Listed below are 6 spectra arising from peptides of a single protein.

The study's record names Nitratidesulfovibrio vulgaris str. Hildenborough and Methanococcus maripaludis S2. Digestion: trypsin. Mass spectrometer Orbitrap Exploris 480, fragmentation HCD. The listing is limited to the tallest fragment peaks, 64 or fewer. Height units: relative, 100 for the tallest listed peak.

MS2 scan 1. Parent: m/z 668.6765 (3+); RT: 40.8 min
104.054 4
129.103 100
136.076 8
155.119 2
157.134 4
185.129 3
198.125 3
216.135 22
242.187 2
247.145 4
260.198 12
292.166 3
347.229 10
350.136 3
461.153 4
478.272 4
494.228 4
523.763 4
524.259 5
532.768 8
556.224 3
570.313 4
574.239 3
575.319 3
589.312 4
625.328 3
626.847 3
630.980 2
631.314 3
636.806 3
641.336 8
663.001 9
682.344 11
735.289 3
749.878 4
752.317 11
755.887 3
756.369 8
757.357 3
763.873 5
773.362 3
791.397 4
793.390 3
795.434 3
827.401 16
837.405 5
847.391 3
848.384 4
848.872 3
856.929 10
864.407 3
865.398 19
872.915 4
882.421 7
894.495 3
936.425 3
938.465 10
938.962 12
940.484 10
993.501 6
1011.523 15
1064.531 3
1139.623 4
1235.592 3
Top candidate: KYSDEELKALADYMSKL
Estimated confidence: firm, 99%
Peak annotations: 104.05 is immonium M, 136.08 is immonium Y, 157.13 is AL-28 internal, 185.13 is AL internal, 198.13 is SK-18 internal, 216.14 is SK internal, 242.19 is y2-18, 260.20 is y2, 292.17 is b2, 347.23 is y3, 350.14 is ADY internal, 461.15 is SDEE internal, 478.27 is y4, 494.23 is b4, 523.76 is b9-18^2, 524.26 is b9-17^2, 532.77 is b9^2, 570.31 is y10^2, 589.31 is b10^2, 641.34 is y5, 663.00 is parent-17^3, 682.34 is b12^2, 735.29 is b6-17, 752.32 is b6, 756.37 is y6, 763.87 is b13^2, 827.40 is y7, 837.41 is a7, 847.39 is b7-18, 856.93 is y15^2, 864.41 is b15-17^2, 865.40 is b7, 872.92 is b15^2, 938.47 is y16^2, 938.96 is y16^2 M+1, 940.48 is y8, 993.50 is b8, 1011.52 is y9, 1064.53 is b9, 1139.62 is y10

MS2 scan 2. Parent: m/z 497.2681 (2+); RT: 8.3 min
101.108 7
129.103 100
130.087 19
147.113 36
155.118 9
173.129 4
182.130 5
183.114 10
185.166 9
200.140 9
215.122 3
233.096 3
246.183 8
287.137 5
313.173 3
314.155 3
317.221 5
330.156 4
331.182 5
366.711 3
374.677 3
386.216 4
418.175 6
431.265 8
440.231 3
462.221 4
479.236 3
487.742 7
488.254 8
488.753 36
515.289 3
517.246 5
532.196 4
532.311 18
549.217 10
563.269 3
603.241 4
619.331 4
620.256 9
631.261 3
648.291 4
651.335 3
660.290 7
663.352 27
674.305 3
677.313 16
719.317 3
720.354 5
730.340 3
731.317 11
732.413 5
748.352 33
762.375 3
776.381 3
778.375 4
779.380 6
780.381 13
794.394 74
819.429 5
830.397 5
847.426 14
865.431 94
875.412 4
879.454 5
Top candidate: KAMMTNAVK
Estimated confidence: firm, 99%
Peak annotations: 101.11 is a1, 129.10 is y1-18, 130.09 is y1-17, 147.11 is y1, 182.13 is b2-18, 183.11 is b2-17, 200.14 is b2, 233.10 is MT internal, 246.18 is y2, 287.14 is TNA internal, 313.17 is b3-18, 314.16 is b3-17, 317.22 is y3, 330.16 is b6-18^2, 331.18 is b3, 374.68 is b7^2, 418.18 is MTNA internal, 431.27 is y4, 462.22 is b4, 488.75 is parent-17^2, 515.29 is y5-17, 532.31 is y5, 563.27 is b5, 660.29 is b6-17, 663.35 is y6, 677.31 is b6, 720.35 is a7, 730.34 is b7-18, 731.32 is b7-17, 748.35 is b7, 776.38 is y7-18, 794.39 is y7, 819.43 is a8, 830.40 is b8-17, 847.43 is b8, 865.43 is y8

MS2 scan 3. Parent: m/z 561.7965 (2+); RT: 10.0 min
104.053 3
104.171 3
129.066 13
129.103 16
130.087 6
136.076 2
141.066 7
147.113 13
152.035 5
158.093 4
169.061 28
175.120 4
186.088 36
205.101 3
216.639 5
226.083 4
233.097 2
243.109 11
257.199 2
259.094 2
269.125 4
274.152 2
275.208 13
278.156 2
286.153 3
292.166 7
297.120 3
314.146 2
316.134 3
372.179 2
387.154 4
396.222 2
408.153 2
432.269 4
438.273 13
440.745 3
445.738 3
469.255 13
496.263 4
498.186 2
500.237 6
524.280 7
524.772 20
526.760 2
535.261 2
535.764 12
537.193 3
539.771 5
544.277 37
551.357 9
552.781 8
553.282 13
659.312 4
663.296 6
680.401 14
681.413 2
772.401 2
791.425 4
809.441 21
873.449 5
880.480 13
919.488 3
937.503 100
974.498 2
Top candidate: GQGAEELYKK
Estimated confidence: firm, 99%
Peak annotations: 129.07 is GA internal, 129.10 is y1-18, 130.09 is y1-17, 136.08 is immonium Y, 147.11 is y1, 158.09 is a2, 169.06 is b2-17, 186.09 is b2, 226.08 is b3-17, 243.11 is b3, 257.20 is y2-18, 259.09 is EE internal, 275.21 is y2, 286.15 is a4, 292.17 is YK internal, 297.12 is b4-17, 314.15 is b4, 372.18 is EEL internal, 387.15 is GAEE internal, 396.22 is y6-18^2, 438.27 is y3, 440.75 is y7^2, 469.26 is y8^2, 524.28 is y9-18^2, 524.77 is y9-17^2, 551.36 is y4, 553.28 is parent-17^2, 680.40 is y5, 791.43 is y6-18, 809.44 is y6, 880.48 is y7, 919.49 is y8-18, 937.50 is y8

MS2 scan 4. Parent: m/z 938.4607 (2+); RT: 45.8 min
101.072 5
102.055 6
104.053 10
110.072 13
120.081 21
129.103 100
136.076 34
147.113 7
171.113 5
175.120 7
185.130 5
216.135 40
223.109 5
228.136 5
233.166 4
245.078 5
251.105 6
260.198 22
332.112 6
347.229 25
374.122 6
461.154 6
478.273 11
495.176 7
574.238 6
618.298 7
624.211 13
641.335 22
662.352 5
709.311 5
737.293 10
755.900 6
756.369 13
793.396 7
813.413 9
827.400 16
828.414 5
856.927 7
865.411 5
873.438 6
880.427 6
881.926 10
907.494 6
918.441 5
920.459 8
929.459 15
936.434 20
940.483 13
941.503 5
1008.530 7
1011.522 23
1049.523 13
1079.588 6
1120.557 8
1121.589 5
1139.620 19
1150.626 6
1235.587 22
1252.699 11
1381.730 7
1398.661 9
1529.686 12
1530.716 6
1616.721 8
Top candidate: YSDEELKALADYMSKL
Estimated confidence: firm, 99%
Peak annotations: 102.06 is immonium E, 104.05 is immonium M, 136.08 is immonium Y, 185.13 is AL internal, 216.14 is SK internal, 223.11 is a2, 245.08 is DE internal, 251.11 is b2, 260.20 is y2, 332.11 is SDE internal, 347.23 is y3, 374.12 is DEE internal, 461.15 is SDEE internal, 478.27 is y4, 495.18 is b4, 618.30 is b11^2, 624.21 is b5, 641.34 is y5, 709.31 is a6, 737.29 is b6, 755.90 is y13^2, 756.37 is y6, 813.41 is y14^2, 827.40 is y7, 856.93 is y15^2, 865.41 is b7, 929.46 is parent-18^2, 936.43 is b8, 940.48 is y8, 1011.52 is y9, 1049.52 is b9, 1120.56 is b10, 1139.62 is y10, 1235.59 is b11, 1252.70 is y11, 1381.73 is y12, 1398.66 is b12, 1529.69 is b13, 1616.72 is b14

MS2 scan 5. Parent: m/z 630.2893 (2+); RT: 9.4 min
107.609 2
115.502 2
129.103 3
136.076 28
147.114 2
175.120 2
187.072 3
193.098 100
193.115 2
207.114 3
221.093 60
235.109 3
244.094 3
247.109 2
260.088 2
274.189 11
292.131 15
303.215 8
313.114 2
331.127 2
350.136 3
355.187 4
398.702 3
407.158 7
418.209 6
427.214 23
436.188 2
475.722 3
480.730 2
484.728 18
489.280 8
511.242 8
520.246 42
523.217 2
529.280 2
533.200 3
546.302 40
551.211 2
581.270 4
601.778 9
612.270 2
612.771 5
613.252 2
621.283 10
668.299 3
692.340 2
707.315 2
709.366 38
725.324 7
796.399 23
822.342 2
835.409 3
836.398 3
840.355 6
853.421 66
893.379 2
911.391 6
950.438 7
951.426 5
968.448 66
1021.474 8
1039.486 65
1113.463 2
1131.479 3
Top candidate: GYADGSYGGERK
Estimated confidence: firm, 99%
Peak annotations: 129.10 is y1-18, 136.08 is immonium Y, 147.11 is y1, 187.07 is AD internal, 193.10 is a2, 207.11 is YA-28 internal, 221.09 is b2, 235.11 is YA internal, 244.09 is ADG internal, 260.09 is DGS internal, 292.13 is b3, 303.22 is y2, 331.13 is ADGS internal, 350.14 is YAD internal, 355.19 is y6^2, 398.70 is y7^2, 407.16 is b4, 418.21 is y8-18^2, 427.21 is y8^2, 475.72 is y9-18^2, 484.73 is y9^2, 489.28 is y4, 511.24 is y10-18^2, 520.25 is y10^2, 523.22 is a6, 529.28 is y5-17, 533.20 is b6-18, 546.30 is y5, 551.21 is b6, 601.78 is y11^2, 621.28 is parent-18^2, 692.34 is y6-17, 709.37 is y6, 796.40 is y7, 835.41 is y8-18, 836.40 is y8-17, 853.42 is y8, 950.44 is y9-18, 951.43 is y9-17, 968.45 is y9, 1021.47 is y10-18, 1039.49 is y10, 1113.46 is b11

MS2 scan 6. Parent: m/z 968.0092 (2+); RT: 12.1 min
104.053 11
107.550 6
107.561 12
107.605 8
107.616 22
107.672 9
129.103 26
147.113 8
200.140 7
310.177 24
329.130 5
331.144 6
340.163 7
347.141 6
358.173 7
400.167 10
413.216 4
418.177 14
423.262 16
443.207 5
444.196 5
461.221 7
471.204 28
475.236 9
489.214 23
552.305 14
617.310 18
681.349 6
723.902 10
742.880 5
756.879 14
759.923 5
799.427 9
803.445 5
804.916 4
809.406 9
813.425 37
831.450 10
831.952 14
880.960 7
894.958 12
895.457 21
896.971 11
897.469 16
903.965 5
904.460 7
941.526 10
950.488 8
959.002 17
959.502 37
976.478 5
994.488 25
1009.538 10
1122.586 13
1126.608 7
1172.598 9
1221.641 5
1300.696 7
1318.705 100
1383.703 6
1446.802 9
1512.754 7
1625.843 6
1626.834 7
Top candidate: AAMGSAKPVKGQGAEELYK
Estimated confidence: firm, 99%
Peak annotations: 104.05 is immonium M, 129.10 is y1-18, 147.11 is y1, 200.14 is AK internal, 310.18 is y2, 331.14 is b4, 347.14 is AMGS internal, 400.17 is b5-18, 418.18 is b5, 423.26 is y3, 461.22 is a6, 471.20 is b6-18, 489.21 is b6, 552.31 is y4, 617.31 is b7, 681.35 is y5, 723.90 is y13^2, 756.88 is b16^2, 804.92 is b17-17^2, 809.41 is y7, 813.43 is b9, 831.45 is y16^2, 831.95 is y16^2 M+1, 894.96 is b18^2, 895.46 is b18^2 M+1, 896.97 is y17^2, 897.47 is y17^2 M+1, 941.53 is b10, 959.00 is parent-18^2, 959.50 is parent-17^2, 976.48 is y9-18, 994.49 is y9, 1122.59 is y10, 1126.61 is b12, 1221.64 is y11, 1300.70 is y12-18, 1318.71 is y12, 1383.70 is b15, 1446.80 is y13, 1512.75 is b16, 1625.84 is b17, 1626.83 is b17 M+1

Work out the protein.
Cytochrome c-553 (cyf, P04032, Nitratidesulfovibrio vulgaris).

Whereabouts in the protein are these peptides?
AAMGSAKPVKGQGAEELYK (45-63), GQGAEELYKK (55-64), GYADGSYGGERK (67-78), KAMMTNAVK (78-86), KYSDEELKALADYMSKL (87-103), YSDEELKALADYMSKL (88-103).

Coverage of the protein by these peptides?
57 of its 103 residues (55%).